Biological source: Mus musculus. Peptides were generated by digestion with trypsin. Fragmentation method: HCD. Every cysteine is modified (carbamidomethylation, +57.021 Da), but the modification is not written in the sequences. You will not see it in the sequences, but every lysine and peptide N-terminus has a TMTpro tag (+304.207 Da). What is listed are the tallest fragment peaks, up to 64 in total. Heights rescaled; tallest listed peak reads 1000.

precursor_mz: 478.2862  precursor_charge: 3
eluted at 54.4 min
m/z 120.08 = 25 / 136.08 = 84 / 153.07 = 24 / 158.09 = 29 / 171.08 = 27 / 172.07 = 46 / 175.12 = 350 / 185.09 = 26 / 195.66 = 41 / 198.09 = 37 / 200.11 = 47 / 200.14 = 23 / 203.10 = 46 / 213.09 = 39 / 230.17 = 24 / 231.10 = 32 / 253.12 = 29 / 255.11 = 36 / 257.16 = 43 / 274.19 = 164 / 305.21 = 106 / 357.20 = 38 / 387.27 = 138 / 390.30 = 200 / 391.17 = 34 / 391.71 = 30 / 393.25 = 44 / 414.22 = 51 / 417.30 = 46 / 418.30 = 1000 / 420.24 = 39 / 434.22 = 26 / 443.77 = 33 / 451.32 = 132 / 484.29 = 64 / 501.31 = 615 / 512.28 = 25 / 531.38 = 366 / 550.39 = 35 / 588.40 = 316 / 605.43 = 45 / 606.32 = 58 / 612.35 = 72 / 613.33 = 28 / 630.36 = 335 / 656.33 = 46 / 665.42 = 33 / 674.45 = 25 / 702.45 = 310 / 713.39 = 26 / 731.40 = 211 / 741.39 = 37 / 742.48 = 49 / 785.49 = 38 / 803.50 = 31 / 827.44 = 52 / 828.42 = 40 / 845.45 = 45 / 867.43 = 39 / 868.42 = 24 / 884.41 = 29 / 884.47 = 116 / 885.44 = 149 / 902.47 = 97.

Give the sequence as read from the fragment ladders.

Given a precursor m/z of 478.2862 and a charge of 3+, the neutral mass equals 1431.837 Da.

Here is the y series, read from the C-terminus and starting from water plus a proton (19.018):
y1 175.12: +156.10 = R
y2 274.19: +99.07 = V
y3 387.27: +113.08 = L/I
y4 501.31: +114.04 = N
y5 630.36: +129.05 = E
y6 731.40: +101.04 = T
y7 845.45: +114.05 = N
y8 902.47: +57.02 = G
Subtracting the last y ion from MH+: 530.37 = a gap consistent with L/I + L/I, after taking off the terminal +304.21

Starting from a proton (1.007), the b series reads from the N-terminus:
b1 418.30: +417.29 = L/I with the terminal +304.21
b2 531.38: +113.08 = L/I
b3 588.40: +57.02 = G
b4 702.45: +114.05 = N
b5 803.50: +101.05 = T

So the match is IIGNTENLVR, and its mass works out to 1431.837 Da. The mass differences alone cannot distinguish L from I.

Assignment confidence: 0.99
Ion assignments:
ion	m/z
y(1)	175.12
y(2)	274.19
y(3)	387.27
y(4)	501.31
y(5)	630.36
y(6)	731.40
y(7)	845.45
y(8)	902.47
b(1)	418.30
b(2)	531.38
b(3)	588.40
b(4)	702.45
b(5)	803.50
y(1)-17	158.09
y(2)-17	257.16
y(4)-17	484.29
y(5)-18	612.35
y(5)-17	613.33
y(6)-18	713.39
y(6)-18(2+)	357.20
y(7)-18	827.44
y(7)-17	828.42
y(7)-18(2+)	414.22
y(8)-17	885.44
b(5)-18	785.49
a(1)	390.30
a(4)	674.45
GN internal	172.07
TE-28 internal	203.10
TE-18 internal	213.09
TE internal	231.10
tag ion	305.21